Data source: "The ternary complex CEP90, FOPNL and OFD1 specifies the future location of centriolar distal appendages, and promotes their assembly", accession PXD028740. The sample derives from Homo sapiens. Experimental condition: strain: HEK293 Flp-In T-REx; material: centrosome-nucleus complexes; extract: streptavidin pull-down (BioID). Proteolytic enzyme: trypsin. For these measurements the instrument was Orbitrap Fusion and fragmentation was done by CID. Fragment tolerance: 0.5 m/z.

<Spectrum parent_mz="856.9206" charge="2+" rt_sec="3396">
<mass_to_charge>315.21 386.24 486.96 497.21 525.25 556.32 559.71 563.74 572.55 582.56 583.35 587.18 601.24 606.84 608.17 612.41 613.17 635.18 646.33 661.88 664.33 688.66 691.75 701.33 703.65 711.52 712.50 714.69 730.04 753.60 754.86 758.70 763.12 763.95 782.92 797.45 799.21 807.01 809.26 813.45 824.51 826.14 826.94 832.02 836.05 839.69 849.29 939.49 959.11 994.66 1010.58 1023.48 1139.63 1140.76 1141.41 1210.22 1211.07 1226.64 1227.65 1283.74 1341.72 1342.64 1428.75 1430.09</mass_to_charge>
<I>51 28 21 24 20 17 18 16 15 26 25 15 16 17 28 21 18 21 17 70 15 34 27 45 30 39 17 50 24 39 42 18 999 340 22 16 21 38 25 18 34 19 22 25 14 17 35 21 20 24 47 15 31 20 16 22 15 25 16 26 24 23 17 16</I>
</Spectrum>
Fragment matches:
- y3 +PAK, 315.21
- y5 +PL, 525.25
- y7 +EG, 711.52
- y8 +I, 824.51
- y9 +D, 939.49
- y10 +A, 1010.58
- y11 +E, 1139.63
- y12 +S, 1226.64
- y13 +G, 1283.74
- y16 2+ +PSG, 763.12
- y7 isotope, 712.50
- y11 isotope, 1140.76
- y12 isotope, 1227.65
Putative peptide: TSPSGGSEADIEGPLPAK
Match confidence: near certain
Chemical formula: C72H117N19O29
Calculated mass: 1711.8265 Da
Intensity explained: 47%
Protein: Protein SON (SON, P18583)